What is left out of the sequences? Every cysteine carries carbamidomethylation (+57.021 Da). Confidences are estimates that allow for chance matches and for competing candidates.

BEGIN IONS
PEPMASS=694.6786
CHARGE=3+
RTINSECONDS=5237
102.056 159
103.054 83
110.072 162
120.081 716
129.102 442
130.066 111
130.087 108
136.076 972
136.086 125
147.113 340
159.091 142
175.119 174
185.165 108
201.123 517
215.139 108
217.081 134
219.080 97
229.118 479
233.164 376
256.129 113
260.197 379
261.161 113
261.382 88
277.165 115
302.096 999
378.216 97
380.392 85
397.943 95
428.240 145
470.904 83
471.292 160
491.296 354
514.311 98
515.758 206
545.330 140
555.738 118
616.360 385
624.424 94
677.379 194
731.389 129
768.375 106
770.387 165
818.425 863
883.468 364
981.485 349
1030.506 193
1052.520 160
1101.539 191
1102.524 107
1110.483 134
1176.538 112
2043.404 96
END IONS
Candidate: VEAYHGLLM[Oxidation]AYSDAGLDLK (99%)
Mods: oxidation on M9
Calculated mass: 2081.0139 Da
Precursor error: +0.0 ppm
Intensity explained: 55%
Backbone bonds with an ion: 11 of 18
Order not shown by the fragments: V1-E2, A3-L7, G15-D17
Fragment annotation: y1 at 147.11, y2 at 260.20, y5 at 545.33, y6 at 616.36, y7 at 731.39, y8 at 818.43, y9 at 981.49, y10 at 1052.52, b2 at 229.12, b7 at 770.39, b8 at 883.47, b9 at 1030.51, b9^2 at 515.76, b10 at 1101.54, y1-18 at 129.10, y1-17 at 130.09, a2 at 201.12, int(M[Oxidation]A) at 219.08, Imm-E at 102.06, Imm-H at 110.07, Imm-Y at 136.08

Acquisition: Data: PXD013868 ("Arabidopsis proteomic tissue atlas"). The material is from Arabidopsis thaliana. Sample conditions: strain: Columbia-0; genotype: wild type. Proteolytic enzyme: trypsin. Spectra were acquired by HCD fragmentation; the instrument was Q Exactive HF.